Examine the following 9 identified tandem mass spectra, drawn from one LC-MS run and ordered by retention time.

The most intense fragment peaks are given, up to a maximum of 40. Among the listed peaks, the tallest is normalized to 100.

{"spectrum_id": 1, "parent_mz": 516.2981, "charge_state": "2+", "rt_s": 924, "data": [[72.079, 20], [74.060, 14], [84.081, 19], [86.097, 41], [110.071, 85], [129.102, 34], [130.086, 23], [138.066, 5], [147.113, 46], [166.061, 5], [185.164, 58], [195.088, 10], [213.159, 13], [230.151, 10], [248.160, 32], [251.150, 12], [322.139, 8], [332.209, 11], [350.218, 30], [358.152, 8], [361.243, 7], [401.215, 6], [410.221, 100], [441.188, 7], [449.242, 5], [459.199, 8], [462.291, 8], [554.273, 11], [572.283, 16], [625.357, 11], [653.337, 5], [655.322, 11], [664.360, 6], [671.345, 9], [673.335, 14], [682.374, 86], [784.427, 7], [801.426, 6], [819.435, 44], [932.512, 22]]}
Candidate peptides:
1. VLHGYTLTK, probability 99%
PTMs: none | Formula: C48H78N12O13 | Calculated mass: 1030.5811 Da | Precursor mass error: +0.5 ppm | Intensity explained: 91% | Observed mass: 1030.582 Da
Identified fragments:
72.079 → imm V
74.060 → imm T
84.081 → imm K-NH3
86.097 → imm L/I
110.071 → imm H
129.102 → y(1)-H2O
130.086 → y(1)-NH3
147.113 → y(1)
185.164 → a(2)
195.088 → HG internal
213.159 → b(2)
230.151 → y(2)-H2O
248.160 → y(2)
251.150 → LH internal
322.139 → GYT internal
332.209 → b(3)-H2O
350.218 → b(3)
358.152 → HGY internal
361.243 → y(3)
401.215 → y(7)-H2O^2
410.221 → y(7)^2
459.199 → HGYT internal
462.291 → y(4)
625.357 → y(5)
653.337 → b(6)-H2O
664.360 → y(6)-H2O
671.345 → b(6)
682.374 → y(6)
784.427 → b(7)
801.426 → y(7)-H2O
819.435 → y(7)
932.512 → y(8)

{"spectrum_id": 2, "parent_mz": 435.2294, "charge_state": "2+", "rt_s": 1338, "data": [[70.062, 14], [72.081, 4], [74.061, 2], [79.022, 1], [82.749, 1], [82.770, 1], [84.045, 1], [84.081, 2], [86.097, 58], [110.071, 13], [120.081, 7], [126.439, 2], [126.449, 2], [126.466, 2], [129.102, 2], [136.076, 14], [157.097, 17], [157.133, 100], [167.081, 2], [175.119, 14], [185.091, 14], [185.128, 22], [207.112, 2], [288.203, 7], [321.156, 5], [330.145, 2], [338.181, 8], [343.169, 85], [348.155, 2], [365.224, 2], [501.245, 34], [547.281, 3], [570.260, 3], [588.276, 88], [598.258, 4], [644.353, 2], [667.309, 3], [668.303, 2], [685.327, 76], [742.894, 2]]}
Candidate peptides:
1. AIPSYYR, probability 99%
PTMs: none | Formula: C41H60N10O11 | Calculated mass: 868.4443 Da | Precursor mass error: -0.1 ppm | Intensity explained: 87% | Observed mass: 868.444 Da
Identified fragments:
86.097 → imm L/I
136.076 → imm Y
157.097 → PS-CO internal
157.133 → a(2)
167.081 → PS-H2O internal
175.119 → y(1)
185.091 → PS internal
185.128 → b(2)
321.156 → y(2)-NH3
330.145 → PSY-H2O internal
338.181 → y(2)
343.169 → y(5)^2
348.155 → PSY internal
501.245 → y(3)
570.260 → y(4)-H2O
588.276 → y(4)
668.303 → y(5)-NH3
685.327 → y(5)

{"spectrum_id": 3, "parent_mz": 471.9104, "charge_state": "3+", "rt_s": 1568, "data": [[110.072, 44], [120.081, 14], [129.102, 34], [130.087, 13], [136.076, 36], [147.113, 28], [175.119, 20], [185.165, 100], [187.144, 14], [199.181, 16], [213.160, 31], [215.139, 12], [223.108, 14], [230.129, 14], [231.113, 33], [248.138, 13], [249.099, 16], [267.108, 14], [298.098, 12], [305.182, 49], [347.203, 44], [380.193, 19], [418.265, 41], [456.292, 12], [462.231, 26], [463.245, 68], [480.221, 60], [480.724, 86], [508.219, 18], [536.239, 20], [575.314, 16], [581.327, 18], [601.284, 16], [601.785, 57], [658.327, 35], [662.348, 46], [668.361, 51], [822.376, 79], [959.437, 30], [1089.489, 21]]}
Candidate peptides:
1. VLIEHC(cam)SLDATR, probability 99%
PTMs: carbamidomethylation on C6 | Formula: C59H100N18O20S | Calculated mass: 1412.7082 Da | Precursor mass error: +0.8 ppm | Intensity explained: 46% | Observed mass: 1412.709 Da
Identified fragments:
110.072 → imm H
175.119 → y(1)
185.165 → a(2)
213.160 → b(2)
223.108 → y(4)-NH3^2
249.099 → EH-H2O internal
267.108 → EH internal
298.098 → HC(cam) internal
347.203 → y(3)
380.193 → IEH internal
462.231 → y(4)
480.221 → y(8)^2
575.314 → y(5)
601.284 → y(10)^2
662.348 → y(6)
822.376 → y(7)
959.437 → y(8)

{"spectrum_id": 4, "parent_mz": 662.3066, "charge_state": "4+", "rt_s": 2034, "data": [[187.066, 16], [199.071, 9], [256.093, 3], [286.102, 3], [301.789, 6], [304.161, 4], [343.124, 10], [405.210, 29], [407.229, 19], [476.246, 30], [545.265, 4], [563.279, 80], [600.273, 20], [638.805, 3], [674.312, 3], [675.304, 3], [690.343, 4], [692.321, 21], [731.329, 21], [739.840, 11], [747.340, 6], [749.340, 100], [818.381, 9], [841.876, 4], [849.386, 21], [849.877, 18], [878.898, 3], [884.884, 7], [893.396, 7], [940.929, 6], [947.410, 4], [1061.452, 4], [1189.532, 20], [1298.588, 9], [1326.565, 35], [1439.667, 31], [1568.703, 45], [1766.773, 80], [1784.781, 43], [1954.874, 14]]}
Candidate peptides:
1. ARENEFAENQHLEESLGESATER, probability 99%
PTMs: none | Formula: C108H168N34O44 | Calculated mass: 2645.1954 Da | Precursor mass error: +0.7 ppm | Intensity explained: 85% | Observed mass: 2645.197 Da
Identified fragments:
304.161 → y(2)
405.210 → y(3)
476.246 → y(4)
545.265 → y(5)-H2O
563.279 → y(5)
600.273 → b(5)
674.312 → y(6)-H2O
675.304 → y(6)-NH3
692.321 → y(6)
731.329 → y(7)-H2O
747.340 → b(6)
749.340 → y(7)
818.381 → b(7)
841.876 → y(15)-NH3^2
849.386 → b(14)^2
940.929 → b(16)-NH3^2
947.410 → b(8)
1061.452 → b(9)
1189.532 → b(10)
1298.588 → a(11)
1326.565 → b(11)
1439.667 → b(12)
1568.703 → b(13)
1766.773 → b(15)-H2O
1784.781 → b(15)
1954.874 → b(17)

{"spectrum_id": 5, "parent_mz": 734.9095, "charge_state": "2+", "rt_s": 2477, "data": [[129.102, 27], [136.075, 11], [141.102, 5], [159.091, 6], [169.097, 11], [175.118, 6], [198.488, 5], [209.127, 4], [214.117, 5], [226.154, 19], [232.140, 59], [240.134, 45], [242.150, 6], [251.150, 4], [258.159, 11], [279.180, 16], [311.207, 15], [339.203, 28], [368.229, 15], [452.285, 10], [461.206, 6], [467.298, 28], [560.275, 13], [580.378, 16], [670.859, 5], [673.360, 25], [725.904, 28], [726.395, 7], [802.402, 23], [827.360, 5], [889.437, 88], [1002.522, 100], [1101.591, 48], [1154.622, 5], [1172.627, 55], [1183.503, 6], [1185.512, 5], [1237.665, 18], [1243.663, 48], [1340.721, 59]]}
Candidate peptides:
1. KPAAVISELVNDGR, probability 99%
PTMs: none | Formula: C63H109N19O21 | Calculated mass: 1467.8045 Da | Precursor mass error: -0.1 ppm | Intensity explained: 89% | Observed mass: 1467.804 Da
Identified fragments:
141.102 → PA-CO internal
169.097 → PA internal
175.118 → y(1)
209.127 → b(2)-NH3
214.117 → VN internal
226.154 → b(2)
232.140 → y(2)
240.134 → PAA internal
242.150 → AAV internal
279.180 → b(3)-H2O
339.203 → PAAV internal
368.229 → b(4)
452.285 → PAAVI internal
461.206 → y(4)
467.298 → b(5)
560.275 → y(5)
580.378 → b(6)
670.859 → y(13)^2
673.360 → y(6)
725.904 → parent-H2O^2
726.395 → parent-NH3^2
802.402 → y(7)
889.437 → y(8)
1002.522 → y(9)
1101.591 → y(10)
1154.622 → y(11)-H2O
1172.627 → y(11)
1237.665 → b(12)
1243.663 → y(12)
1340.721 → y(13)

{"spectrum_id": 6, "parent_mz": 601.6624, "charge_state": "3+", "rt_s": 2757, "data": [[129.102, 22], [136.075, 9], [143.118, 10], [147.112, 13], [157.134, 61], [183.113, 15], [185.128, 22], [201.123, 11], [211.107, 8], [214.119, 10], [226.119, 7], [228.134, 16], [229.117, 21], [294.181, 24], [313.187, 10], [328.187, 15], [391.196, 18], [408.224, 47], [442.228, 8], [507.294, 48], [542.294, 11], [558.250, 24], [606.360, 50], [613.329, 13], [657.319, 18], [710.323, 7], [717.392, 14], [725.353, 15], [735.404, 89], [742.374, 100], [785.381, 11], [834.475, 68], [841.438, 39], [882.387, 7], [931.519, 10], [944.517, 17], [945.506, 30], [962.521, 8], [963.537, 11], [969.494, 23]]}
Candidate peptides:
1. AIDKNAEVQVEVVNFK, probability 99%
PTMs: none | Formula: C80H131N21O26 | Calculated mass: 1801.9574 Da | Precursor mass error: +4.4 ppm | Intensity explained: 86% | Observed mass: 1801.965 Da
Identified fragments:
129.102 → y(1)-H2O
147.112 → y(1)
157.134 → a(2)
185.128 → b(2)
201.123 → ID-CO internal
214.119 → VN internal
228.134 → VQ internal
229.117 → ID internal
294.181 → y(2)
313.187 → VVN internal
328.187 → VEV internal
391.196 → y(3)-NH3
408.224 → y(3)
442.228 → EVVN internal
507.294 → y(4)
542.294 → b(5)
606.360 → y(5)
613.329 → b(6)
717.392 → y(6)-H2O
725.353 → b(7)-NH3
735.404 → y(6)
742.374 → b(7)
834.475 → y(7)
841.438 → b(8)
944.517 → y(8)-H2O
945.506 → y(8)-NH3
962.521 → y(8)
969.494 → b(9)

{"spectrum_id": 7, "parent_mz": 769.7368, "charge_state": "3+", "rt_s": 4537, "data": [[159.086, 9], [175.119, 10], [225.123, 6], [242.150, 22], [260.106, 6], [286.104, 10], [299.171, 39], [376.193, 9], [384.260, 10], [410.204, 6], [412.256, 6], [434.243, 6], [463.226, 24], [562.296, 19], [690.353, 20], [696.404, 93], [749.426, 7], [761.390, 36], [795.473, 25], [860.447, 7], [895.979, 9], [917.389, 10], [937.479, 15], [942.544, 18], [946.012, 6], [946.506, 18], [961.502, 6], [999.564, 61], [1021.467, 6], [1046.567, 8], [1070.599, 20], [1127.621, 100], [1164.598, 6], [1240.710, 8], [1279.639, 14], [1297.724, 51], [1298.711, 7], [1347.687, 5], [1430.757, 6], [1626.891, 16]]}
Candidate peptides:
1. DTSLTYPLRDLATVAQVSGSGR, probability 90%
PTMs: none | Formula: C98H163N29O35 | Calculated mass: 2306.1866 Da | Precursor mass error: +0.8 ppm | Intensity explained: 39% | Observed mass: 2306.189 Da
Identified fragments:
175.119 → y(1)
286.104 → b(3)-H2O
299.171 → VAQ internal
376.193 → y(4)
463.226 → y(5)
562.296 → y(6)
690.353 → y(7)
761.390 → y(8)
946.012 → y(18)^2
961.502 → y(10)
1127.621 → y(12)-H2O
1626.891 → y(16)
Apparently also in the isolation window: MQDNLDFLQWTK [z=2] - b(2) 260.106, y(3) 434.243, y(7) 937.479, y(9) 1164.598, y(10) 1279.639

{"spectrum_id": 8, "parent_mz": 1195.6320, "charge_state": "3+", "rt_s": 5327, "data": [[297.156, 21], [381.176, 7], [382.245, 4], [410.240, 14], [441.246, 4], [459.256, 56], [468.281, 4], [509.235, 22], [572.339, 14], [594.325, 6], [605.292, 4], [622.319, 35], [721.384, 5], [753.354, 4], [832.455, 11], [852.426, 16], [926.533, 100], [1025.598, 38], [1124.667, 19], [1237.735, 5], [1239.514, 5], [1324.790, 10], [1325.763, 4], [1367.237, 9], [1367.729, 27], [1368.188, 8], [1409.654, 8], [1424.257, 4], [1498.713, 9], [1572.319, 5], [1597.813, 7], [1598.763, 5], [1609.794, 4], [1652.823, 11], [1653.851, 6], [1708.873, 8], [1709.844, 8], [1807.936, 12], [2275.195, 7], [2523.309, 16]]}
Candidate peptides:
1. VMPDPAQIPLPESSPSKDEELSLVVPSAVLPSQK, probability 90%
PTMs: none | Formula: C159H262N38O53S | Calculated mass: 3583.8695 Da | Precursor mass error: +1.3 ppm | Intensity explained: 74% | Observed mass: 3583.874 Da
Identified fragments:
297.156 → PAQ internal
381.176 → PDPA internal
410.240 → PAQI internal
441.246 → y(4)-H2O
459.256 → y(4)
468.281 → PSAVL internal
509.235 → PDPAQ internal
572.339 → y(5)
622.319 → PDPAQI internal
852.426 → b(8)
926.533 → y(9)
1025.598 → y(10)
1124.667 → y(11)
1237.735 → y(12)
1324.790 → y(13)
1367.237 → y(26)^2
1367.729 → y(26)^2 13C
2523.309 → y(24)

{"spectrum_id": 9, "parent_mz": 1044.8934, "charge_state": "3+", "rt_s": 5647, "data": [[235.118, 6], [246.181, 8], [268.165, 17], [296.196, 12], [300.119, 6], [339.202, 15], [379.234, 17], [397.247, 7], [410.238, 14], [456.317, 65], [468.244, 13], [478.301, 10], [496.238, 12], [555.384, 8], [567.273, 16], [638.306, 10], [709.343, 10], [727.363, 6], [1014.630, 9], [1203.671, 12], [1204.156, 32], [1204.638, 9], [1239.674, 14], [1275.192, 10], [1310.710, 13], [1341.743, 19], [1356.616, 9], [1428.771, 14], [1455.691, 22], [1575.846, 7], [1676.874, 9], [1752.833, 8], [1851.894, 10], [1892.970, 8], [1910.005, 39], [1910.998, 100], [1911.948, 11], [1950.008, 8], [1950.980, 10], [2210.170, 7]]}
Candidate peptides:
1. ETSPVAAAPVVTVPHTFSPDDFVNVVPIVK, probability 90%
PTMs: none | Formula: C145H226N34O43 | Calculated mass: 3131.6543 Da | Precursor mass error: +1.3 ppm | Intensity explained: 63% | Observed mass: 3131.658 Da
Identified fragments:
235.118 → PH internal
246.181 → y(2)
268.165 → PVA internal
296.196 → PVV internal
300.119 → b(3)-H2O
339.202 → PVAA internal
410.238 → NVVP internal
456.317 → y(4)
496.238 → b(5)-H2O
555.384 → y(5)
567.273 → b(6)-H2O
638.306 → b(7)-H2O
709.343 → b(8)-H2O
727.363 → b(8)
1014.630 → y(9)
1203.671 → y(22)^2
1204.638 → b(13)-H2O
1341.743 → y(12)
1428.771 → y(13)
1575.846 → y(14)
1676.874 → y(15)
1892.970 → y(17)-H2O
1910.998 → y(17)
2210.170 → y(20)

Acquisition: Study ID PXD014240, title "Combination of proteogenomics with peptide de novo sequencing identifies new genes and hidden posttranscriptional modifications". The sample material stems from Sordaria macrospora. Sample conditions: strain: R19027 (wild type); genotype: wild type; genome: PRJNA391581; material: mycelium; time: 7 days; medium: BMM liquid medium; method: trypsin digestion, pH 8. The digesting enzyme was trypsin.